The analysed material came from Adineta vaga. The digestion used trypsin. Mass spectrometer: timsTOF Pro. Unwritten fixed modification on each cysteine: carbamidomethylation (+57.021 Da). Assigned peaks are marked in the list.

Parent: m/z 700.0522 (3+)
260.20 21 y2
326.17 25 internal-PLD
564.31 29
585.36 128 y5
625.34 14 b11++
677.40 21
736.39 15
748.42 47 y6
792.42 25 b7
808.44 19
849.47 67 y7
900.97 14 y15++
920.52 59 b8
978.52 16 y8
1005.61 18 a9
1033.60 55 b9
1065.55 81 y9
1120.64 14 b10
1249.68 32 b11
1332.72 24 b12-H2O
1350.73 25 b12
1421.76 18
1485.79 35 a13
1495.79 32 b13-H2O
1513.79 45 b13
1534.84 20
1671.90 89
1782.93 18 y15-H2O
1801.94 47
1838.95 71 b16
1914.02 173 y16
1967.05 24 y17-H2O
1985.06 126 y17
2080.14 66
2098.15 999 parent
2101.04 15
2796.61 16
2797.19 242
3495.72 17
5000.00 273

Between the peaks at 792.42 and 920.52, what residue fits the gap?
The separation is 128.10, consistent with lysine (K) at residue mass 128.09.

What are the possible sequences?
IALDHLEKISETYPLDLK (0.99)

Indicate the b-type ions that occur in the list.
b7, b8, b9, b10, b11, b12, b13 and b16.

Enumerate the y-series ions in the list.
y2, y5, y6, y7, y8, y9, y15, y16 and y17.

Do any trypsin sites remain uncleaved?
It contains 1, located after K8.

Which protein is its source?
T-complex protein 1 subunit epsilon (EDS130_LOCUS21470, A0A814R956, Adineta ricciae), residues 143 to 160.